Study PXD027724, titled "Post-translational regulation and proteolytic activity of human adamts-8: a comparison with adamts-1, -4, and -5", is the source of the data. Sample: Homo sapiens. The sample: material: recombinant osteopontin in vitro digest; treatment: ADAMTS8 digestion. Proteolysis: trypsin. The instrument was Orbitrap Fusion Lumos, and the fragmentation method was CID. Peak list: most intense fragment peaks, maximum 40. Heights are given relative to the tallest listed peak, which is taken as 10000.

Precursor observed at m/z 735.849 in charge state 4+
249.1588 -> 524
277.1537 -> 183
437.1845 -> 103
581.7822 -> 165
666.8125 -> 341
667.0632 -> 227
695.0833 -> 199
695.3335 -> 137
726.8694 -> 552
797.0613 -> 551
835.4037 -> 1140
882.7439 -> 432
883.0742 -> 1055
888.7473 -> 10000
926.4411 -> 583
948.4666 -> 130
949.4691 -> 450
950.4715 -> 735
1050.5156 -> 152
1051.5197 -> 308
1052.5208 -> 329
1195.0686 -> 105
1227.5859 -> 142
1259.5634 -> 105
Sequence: YIC(cam)DN(-nh3)QDTISSKLKEC(cam)C(cam)DKPLLEK - long shot; YIC(cam)DNQ(-nh3)DTISSKLKEC(cam)C(cam)DKPLLEK - long shot
The site of the modification is ambiguous.
Measured neutral mass: 2939.367 Da
Explained peaks (best match):
m/z 249.1588: a2
m/z 277.1537: b2
m/z 437.1845: b3
m/z 581.7822: y9++
m/z 666.8125: y22++++
m/z 667.0632: y22++++ isotope
m/z 695.0833: y23++++
m/z 695.3335: y23++++ isotope
m/z 797.0613: y20+++
m/z 835.4037: y21+++
m/z 888.7473: y22+++
m/z 926.4411: y23+++